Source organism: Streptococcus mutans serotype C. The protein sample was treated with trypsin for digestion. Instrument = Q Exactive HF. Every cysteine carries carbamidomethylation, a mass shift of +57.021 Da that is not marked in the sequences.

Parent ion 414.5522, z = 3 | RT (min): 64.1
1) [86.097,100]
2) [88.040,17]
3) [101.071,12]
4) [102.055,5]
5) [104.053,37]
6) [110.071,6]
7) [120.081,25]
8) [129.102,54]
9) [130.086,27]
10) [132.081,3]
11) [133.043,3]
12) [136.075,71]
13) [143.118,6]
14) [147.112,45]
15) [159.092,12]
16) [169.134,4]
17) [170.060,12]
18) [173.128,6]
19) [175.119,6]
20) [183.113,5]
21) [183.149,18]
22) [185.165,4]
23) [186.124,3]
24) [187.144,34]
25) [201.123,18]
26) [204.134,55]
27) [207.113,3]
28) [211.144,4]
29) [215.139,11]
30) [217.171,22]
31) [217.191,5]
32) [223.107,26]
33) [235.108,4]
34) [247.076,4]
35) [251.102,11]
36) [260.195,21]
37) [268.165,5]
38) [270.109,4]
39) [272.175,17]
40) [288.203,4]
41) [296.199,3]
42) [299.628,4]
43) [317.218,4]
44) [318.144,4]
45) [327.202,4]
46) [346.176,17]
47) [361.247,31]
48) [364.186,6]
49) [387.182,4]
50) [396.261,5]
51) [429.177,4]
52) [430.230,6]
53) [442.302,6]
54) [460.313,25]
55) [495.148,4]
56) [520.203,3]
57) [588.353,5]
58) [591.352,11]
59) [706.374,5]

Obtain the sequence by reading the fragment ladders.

Given a precursor m/z of 414.5522 and a charge of 3+, the neutral mass equals 1240.635 Da.

For the y series, read from the C-terminus and start from water plus a proton (19.018):
y1 147.112: +128.094 = K
y2 260.195: +113.083 = L/I
y3 361.247: +101.052 = T
y4 460.313: +99.066 = V
y5 591.352: +131.039 = M
y6 706.374: +115.022 = D
Taking the last y ion from MH+ leaves 535.27 = a gap that this step does not resolve

The b series goes from the N-terminus, and its starting value is a proton (1.007):
b2 201.123: +200.116 = maybe L/I + S, or T + V; order not shown
b3 364.186: +163.063 = Y

From b 364.186, y 706.374 and the neutral mass: 172.09 = maybe A + T; order not shown

These steps get as far as <gap 200.116>Y<gap 172.09>DMVTLK, leaving the gaps open. Mass does not tell L from I, so L stands for either.

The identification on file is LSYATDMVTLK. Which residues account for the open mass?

- LS: calculated 200.116, observed 200.116
- AT: calculated 172.085, observed 172.09
Peptide mass: 1240.637 Da (calculated).

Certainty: 99%
Interpreted peaks: 86.097 [immonium L/I] | 88.040 [immonium D] | 104.053 [immonium M] | 129.102 [y1-H2O] | 130.086 [y1-NH3] | 136.075 [immonium Y] | 147.112 [y1] | 173.128 [a2] | 183.113 [b2-H2O] | 187.144 [TL-CO internal] | 201.123 [b2] | 207.113 [YA-CO internal] | 215.139 [TL internal] | 223.107 [SY-CO internal] | 235.108 [YA internal] | 247.076 [DM internal] | 251.102 [SY internal] | 260.195 [y2] | 346.176 [b3-H2O] | 361.247 [y3] | 364.186 [b3] | 442.302 [y4-H2O] | 460.313 [y4] | 591.352 [y5] | 706.374 [y6]